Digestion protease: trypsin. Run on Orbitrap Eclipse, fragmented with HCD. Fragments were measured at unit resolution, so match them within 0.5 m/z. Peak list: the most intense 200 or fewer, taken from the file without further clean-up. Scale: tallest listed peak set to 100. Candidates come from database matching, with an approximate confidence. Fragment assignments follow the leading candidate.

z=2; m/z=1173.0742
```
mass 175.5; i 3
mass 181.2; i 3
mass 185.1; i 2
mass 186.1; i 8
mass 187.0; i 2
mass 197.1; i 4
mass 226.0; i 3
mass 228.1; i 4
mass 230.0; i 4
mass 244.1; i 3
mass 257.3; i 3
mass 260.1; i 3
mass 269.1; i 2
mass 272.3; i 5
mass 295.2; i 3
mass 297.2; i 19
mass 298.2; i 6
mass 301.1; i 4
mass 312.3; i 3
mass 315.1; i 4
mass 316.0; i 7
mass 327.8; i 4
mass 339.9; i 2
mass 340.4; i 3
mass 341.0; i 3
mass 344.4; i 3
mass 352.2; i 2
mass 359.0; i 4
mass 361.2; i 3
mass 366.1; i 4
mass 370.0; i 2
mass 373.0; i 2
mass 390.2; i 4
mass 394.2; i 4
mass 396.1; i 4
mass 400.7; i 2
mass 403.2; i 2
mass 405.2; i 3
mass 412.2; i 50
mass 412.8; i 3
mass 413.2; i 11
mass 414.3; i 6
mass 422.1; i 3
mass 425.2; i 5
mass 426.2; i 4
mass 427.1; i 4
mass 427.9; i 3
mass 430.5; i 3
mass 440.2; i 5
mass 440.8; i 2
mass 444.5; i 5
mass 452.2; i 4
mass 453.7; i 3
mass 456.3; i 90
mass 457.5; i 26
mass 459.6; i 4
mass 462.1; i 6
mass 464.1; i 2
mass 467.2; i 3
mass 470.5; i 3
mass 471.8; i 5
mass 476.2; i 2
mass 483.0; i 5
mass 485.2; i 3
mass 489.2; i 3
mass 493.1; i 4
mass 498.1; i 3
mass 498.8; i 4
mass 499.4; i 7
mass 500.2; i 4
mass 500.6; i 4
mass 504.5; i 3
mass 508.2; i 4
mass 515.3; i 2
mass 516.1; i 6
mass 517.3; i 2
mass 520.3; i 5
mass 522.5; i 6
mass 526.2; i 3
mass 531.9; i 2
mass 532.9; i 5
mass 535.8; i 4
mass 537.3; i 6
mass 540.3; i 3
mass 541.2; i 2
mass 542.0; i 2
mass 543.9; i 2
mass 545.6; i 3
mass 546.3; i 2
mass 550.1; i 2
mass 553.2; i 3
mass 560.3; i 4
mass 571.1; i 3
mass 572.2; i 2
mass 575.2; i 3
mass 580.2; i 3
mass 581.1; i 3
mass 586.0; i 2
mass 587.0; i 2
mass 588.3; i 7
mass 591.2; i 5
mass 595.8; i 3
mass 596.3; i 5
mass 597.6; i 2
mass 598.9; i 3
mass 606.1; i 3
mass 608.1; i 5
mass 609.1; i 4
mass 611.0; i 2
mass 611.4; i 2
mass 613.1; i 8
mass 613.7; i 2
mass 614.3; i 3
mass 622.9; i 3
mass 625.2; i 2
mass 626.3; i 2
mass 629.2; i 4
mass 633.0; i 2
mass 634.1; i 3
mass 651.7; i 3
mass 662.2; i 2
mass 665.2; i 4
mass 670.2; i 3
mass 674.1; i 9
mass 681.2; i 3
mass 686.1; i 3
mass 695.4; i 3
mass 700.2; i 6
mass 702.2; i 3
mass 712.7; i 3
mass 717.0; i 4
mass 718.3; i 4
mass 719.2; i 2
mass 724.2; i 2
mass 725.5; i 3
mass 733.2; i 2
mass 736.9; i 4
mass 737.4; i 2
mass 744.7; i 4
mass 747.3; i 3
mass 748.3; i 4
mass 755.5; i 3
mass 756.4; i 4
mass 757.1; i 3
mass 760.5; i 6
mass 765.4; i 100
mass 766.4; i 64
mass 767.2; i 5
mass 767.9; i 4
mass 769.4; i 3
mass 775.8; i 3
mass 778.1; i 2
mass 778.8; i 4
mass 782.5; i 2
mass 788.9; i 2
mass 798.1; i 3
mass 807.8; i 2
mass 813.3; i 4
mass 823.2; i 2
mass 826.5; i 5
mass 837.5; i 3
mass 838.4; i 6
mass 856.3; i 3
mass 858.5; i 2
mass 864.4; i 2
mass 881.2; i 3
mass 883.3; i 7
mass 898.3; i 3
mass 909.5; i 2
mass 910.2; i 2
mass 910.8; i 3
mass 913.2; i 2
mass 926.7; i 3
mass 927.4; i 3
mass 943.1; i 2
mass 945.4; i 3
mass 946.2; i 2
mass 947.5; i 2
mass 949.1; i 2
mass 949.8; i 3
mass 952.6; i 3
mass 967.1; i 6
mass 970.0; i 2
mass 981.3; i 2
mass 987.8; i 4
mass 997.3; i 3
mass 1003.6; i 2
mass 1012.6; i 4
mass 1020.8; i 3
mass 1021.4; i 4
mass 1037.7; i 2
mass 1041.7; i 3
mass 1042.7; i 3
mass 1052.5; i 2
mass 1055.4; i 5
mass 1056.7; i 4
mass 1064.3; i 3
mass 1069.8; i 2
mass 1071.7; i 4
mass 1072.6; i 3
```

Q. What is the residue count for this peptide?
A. 23 residues long.

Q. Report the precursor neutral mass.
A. M = (m/z − 1.00728) × 2 = 2344.134 Da.

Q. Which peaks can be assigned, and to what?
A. y4+ = 456.3; y7+ = 765.4; b4+ = 297.2; b5+ = 425.2; y4+ 13C = 457.5; y7+ 13C = 766.4

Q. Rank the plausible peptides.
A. GAPAQDPVFTALAPEDPPDPSPR, almost certain, 98%

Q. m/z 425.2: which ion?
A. The m/z 425.2 peak is b5+, meaning the first 5 residues (GAPAQ), charge 1+.

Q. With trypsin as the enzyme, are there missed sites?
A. Zero missed sites.